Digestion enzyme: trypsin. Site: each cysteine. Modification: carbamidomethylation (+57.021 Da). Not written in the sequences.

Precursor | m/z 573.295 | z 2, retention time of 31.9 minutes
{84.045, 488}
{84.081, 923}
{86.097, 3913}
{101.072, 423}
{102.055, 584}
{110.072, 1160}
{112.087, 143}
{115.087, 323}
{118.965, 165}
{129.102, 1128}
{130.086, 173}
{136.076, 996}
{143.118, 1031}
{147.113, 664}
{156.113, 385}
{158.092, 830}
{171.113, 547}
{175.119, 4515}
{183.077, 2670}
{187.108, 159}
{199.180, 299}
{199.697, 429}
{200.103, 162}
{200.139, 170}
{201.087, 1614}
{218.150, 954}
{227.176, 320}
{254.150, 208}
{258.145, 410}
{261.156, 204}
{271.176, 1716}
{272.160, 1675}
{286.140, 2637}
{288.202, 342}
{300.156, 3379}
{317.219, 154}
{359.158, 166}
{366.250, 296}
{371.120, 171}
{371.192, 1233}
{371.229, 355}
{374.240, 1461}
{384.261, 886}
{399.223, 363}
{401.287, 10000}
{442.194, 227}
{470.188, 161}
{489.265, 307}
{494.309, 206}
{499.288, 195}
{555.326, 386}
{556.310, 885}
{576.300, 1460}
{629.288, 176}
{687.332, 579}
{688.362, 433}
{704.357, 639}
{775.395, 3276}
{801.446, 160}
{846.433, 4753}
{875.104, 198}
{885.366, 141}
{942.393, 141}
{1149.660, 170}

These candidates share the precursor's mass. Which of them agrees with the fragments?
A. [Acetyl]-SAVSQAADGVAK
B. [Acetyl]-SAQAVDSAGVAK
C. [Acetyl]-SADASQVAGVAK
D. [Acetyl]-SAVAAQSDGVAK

D
The b and y ion matches total 8 for A, 5 for B, 5 for C and 12 for D.

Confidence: firm, 99%
Ion assignments: Q-NH3 immonium 84.045, K-NH3 immonium 84.081, Q immonium 101.072, a1 102.055, y1-H2O 129.102, y1-NH3 130.086, y1 147.113, b2-H2O 183.077, y2-H2O 200.139, b2 201.087, y2 218.150, a3 272.160, b3 300.156, y3 317.219, internal SDGV 359.158, b4 371.192, y4 374.240, y5 489.265, y6 576.300, y7-NH3 687.332, y7 704.357, y8 775.395, y9 846.433